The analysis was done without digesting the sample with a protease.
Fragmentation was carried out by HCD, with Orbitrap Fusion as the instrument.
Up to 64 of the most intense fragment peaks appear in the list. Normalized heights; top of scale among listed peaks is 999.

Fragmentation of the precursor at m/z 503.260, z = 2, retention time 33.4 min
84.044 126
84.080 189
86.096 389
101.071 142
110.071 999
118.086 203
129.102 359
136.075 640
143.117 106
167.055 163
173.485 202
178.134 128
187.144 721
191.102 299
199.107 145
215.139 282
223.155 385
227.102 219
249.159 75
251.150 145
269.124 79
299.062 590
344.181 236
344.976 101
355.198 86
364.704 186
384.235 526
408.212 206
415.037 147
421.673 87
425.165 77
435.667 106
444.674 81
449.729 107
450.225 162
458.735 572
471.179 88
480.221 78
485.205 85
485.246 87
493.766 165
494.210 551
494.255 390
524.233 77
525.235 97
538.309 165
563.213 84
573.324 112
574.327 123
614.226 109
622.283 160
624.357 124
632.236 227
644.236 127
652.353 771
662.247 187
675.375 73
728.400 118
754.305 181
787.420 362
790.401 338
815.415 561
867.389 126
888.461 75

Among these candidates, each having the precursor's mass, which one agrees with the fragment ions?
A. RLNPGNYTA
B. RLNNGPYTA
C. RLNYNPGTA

RLNPGNYTA, choice A.

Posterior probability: 99%
Ion assignments:
immonium L/I	86.096
immonium Y	136.075
y2	191.102
int. NPG	269.124
b3	384.235
b7++	408.212
b8-H2O++	449.729
b8-NH3++	450.225
b8++	458.735
precursor-H2O++	494.255
y5	525.235
b5	538.309
y6	622.283
a6	624.357
b6	652.353
a7	787.420
b7	815.415